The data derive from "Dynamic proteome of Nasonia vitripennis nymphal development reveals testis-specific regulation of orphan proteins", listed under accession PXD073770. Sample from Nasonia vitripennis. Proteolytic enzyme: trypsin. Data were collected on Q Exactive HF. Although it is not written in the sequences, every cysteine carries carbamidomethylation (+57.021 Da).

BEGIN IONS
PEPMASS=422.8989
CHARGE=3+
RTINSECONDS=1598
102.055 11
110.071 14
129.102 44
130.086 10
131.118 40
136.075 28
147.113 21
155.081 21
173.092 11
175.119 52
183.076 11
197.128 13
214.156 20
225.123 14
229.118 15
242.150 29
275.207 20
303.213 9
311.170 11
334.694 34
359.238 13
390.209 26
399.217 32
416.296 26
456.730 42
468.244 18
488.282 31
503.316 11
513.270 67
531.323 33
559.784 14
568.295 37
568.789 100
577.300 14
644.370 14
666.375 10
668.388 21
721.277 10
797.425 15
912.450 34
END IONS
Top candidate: IQIDEHDLKR - 99%
Modified residues: none
Theoretical neutral mass: 1265.6728 Da
Mass error: +1.6 ppm
Matched intensity: 65%
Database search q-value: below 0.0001
Precursor neutral mass: 1265.675 Da
Stretches of unproven order: none
Peak assignments: y1 at 175.119, y2 at 303.213, y3 at 416.296, y4 at 531.323, y5 at 668.388, y5^2 at 334.694, y6 at 797.425, y6^2 at 399.217, y7 at 912.450, y7^2 at 456.730, y8^2 at 513.270, y9^2 at 577.300, b2 at 242.150, y6-H2O^2 at 390.209, y9-H2O^2 at 568.295, y9-NH3^2 at 568.789, b2-NH3 at 225.123, a2 at 214.156, int. ID at 229.118, immonium E at 102.055, immonium H at 110.071